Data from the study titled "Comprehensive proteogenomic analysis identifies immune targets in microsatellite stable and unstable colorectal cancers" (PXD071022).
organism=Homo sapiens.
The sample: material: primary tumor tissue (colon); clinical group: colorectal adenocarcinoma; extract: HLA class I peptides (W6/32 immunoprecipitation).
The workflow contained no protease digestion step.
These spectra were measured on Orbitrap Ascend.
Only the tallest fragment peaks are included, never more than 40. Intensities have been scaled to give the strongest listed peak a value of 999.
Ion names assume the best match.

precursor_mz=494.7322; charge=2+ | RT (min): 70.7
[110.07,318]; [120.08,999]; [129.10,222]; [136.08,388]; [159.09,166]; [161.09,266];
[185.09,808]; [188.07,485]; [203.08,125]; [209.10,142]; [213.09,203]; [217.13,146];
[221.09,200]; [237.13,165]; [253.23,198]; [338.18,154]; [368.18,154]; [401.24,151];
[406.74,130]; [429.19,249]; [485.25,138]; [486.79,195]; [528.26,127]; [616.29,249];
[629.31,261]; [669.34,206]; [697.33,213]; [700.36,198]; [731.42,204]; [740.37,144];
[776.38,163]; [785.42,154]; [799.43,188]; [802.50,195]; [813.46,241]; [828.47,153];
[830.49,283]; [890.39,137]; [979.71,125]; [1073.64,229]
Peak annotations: 120.08 [F immonium]; 185.09 [a2]; 110.07 [H immonium]; 161.09 [y2]; 629.31 [y6]; 429.19 [y4]; 697.33 [b6]; 213.09 [b2]; 776.38 [y7]; 338.18 [int TVH]; 368.18 [int VHM]; 485.25 [int FTVH]; 528.26 [y5]
Match: DPFTVHMAA
Estimated confidence: confident
Chemical formula: C44H65N11O13S
Calculated monoisotopic mass: 987.4484 Da
Intensity explained: 43%
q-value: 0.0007
Organism: Homo sapiens
Residues whose order the peaks leave open: D1-P2